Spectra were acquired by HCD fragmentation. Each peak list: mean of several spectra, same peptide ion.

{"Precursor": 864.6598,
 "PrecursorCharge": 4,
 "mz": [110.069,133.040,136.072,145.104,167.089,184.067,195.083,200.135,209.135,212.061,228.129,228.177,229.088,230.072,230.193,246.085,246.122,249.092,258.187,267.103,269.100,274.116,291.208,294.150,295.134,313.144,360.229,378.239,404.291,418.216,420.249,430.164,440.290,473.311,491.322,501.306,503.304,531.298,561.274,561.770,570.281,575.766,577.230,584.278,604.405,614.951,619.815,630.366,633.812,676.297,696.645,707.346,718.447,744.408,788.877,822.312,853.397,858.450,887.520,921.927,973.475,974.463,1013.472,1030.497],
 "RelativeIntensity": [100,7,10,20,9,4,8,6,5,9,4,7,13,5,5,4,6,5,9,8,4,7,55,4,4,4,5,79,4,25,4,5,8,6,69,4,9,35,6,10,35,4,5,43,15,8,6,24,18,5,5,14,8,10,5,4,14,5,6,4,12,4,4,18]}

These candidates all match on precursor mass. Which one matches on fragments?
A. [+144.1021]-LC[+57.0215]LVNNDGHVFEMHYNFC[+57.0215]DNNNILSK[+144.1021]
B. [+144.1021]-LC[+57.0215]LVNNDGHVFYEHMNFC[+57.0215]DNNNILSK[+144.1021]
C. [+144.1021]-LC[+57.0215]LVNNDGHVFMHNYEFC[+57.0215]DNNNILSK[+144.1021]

Candidate B, [+144.1021]-LC[+57.0215]LVNNDGHVFYEHMNFC[+57.0215]DNNNILSK[+144.1021].

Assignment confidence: confident, 99%
Annotated peaks:
imm(H) 110.069
imm(C(cam)) 133.040
imm(Y) 136.072
intact tag 145.104
internal-GH-CO 167.089
internal-GH 195.083
internal-NI-CO 200.135
internal-NI 228.129
internal-NN 229.088
internal-ND 230.072
a1 230.193
internal-MN 246.085
internal-C[+57.0215]L-CO 246.122
internal-EH-H2O 249.092
b1 258.187
internal-EH 267.103
internal-HM 269.100
internal-C[+57.0215]L 274.116
y1 291.208
internal-GHV 294.150
y2-H2O 360.229
y2 378.239
b2 418.216
internal-YEH 430.164
y3-H2O 473.311
y3 491.322
a3 503.304
b3 531.298
b9-NH3^2 575.766
internal-FYEH 577.230
b9^2 584.278
y4 604.405
b14^3 614.951
b4 630.366
b10^2 633.812
b16^3 696.645
b11^2 707.346
y5 718.447
b5 744.408
b12^2 788.877
b13^2 853.397
b6 858.450
b14^2 921.927
b7 973.475
b7 13C 974.463
b8 1030.497